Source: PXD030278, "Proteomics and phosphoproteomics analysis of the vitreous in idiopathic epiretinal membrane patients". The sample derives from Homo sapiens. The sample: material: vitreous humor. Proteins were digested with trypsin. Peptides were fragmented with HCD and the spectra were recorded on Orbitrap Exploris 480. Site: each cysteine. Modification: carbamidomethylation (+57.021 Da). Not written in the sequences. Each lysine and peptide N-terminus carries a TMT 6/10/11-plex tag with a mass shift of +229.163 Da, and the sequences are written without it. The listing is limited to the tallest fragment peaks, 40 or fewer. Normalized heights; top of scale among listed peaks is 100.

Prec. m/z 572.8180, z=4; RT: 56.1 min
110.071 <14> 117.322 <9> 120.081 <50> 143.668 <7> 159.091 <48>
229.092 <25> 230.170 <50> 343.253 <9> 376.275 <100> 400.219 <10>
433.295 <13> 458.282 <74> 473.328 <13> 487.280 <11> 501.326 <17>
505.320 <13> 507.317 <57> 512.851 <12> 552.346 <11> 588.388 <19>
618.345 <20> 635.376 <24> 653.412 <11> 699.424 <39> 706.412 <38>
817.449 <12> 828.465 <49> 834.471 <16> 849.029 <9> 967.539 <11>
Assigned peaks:
- 376.275: y1
- 507.317: y2
- 635.376: y3
- 706.412: y4
- 834.471: y5
- 343.253: b1
- 458.282: b2
- 699.424: b4
- 828.465: b5
- 618.345: y3-NH3
- 817.449: y5-NH3
- 229.092: internal-NN
- 159.091: Imm-W
- 230.170: cleaved tag
Best hit: LDLQEINNWVQAQMK
Reliability: 0.99
Calculated monoisotopic mass: 2287.2400 Da | Precursor error: +1.2 ppm | Intensity explained: 71% | Bond coverage: 9 of 14 | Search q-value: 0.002 | Protein match: Pigment epithelium-derived factor (SERPINF1, P36955) | Species: Homo sapiens | Observed mass: 2287.243 Da | Stretches of unproven order: L3-Q4, I6-V10